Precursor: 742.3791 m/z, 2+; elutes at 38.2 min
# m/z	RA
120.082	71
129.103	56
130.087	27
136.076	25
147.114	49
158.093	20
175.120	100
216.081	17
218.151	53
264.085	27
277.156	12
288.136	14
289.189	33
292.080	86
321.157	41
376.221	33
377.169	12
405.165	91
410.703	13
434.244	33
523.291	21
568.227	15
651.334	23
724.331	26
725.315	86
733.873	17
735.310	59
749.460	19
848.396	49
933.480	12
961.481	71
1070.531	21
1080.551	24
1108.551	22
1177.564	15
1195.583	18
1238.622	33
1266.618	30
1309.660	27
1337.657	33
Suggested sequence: YNREGDLLFSAAK
Estimated probability: 99%
Chemical formula: C66H102N18O21
Calculated mass: 1482.7467 Da
Intensity explained: 56%
Neutral mass: 1482.744 Da
Peak annotations: imm(F) = 120.08 | b8 = 961.48 | b6 = 735.31 | y1-H2O = 129.10 | y2 = 218.15 | b7 = 848.40 | y1 = 147.11 | y3 = 289.19 | y4 = 376.22 | b12 = 1337.66 | a11 = 1238.62 | b11 = 1266.62 | a12 = 1309.66 | y1-NH3 = 130.09 | imm(Y) = 136.08 | a9 = 1080.55 | b9 = 1108.55 | y5 = 523.29 | y7 = 749.46 | b10 = 1195.58 | precursor-NH3^2+ = 733.87 | b10-H2O = 1177.56 | a8 = 933.48

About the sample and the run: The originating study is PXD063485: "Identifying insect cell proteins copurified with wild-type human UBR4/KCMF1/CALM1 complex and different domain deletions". The biological source of the sample is Trichoplusia ni. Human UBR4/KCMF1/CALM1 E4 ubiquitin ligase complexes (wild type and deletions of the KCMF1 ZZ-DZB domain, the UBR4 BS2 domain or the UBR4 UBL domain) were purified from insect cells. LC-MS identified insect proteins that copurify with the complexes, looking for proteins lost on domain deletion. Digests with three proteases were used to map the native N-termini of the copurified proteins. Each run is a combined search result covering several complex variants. Recorded for this sample: strain: High Five cells; material: purified recombinant human UBR4/KCMF1/CALM1 complex with copurified insect proteins; extract: HisTrap affinity and size-exclusion purification. Protein cleavage by trypsin. Acquisition details: instrument Orbitrap Exploris 480, fragmentation HCD.